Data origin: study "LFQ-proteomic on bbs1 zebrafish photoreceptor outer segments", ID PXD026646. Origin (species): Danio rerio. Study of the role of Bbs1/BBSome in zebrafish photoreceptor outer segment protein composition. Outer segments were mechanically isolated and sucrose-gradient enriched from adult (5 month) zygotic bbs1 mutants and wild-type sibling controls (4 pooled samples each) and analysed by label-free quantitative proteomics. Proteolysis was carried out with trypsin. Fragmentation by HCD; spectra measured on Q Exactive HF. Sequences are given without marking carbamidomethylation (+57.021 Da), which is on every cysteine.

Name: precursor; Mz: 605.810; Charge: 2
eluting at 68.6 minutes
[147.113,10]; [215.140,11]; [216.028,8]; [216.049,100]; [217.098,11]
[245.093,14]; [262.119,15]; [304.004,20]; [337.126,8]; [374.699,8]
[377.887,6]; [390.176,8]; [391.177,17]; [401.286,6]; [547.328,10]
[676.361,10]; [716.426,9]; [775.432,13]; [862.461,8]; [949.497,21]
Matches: {"FNSSVETWIK": "99%"}
Modified residues: none
Protein match: Sodium/potassium/calcium exchanger 2-like isoform X1 (slc24a2, A0AC58JFG3)
Residues: 279-288
Taxon: Danio rerio
Precursor neutral mass: 1209.605 Da
Order not shown by the fragments: F1-N2, T7-I9
Fragment annotation: 147.113 (y1), 245.093 (b2-NH3), 262.119 (b2), 547.328 (y4), 676.361 (y5), 775.432 (y6), 862.461 (y7), 949.497 (y8)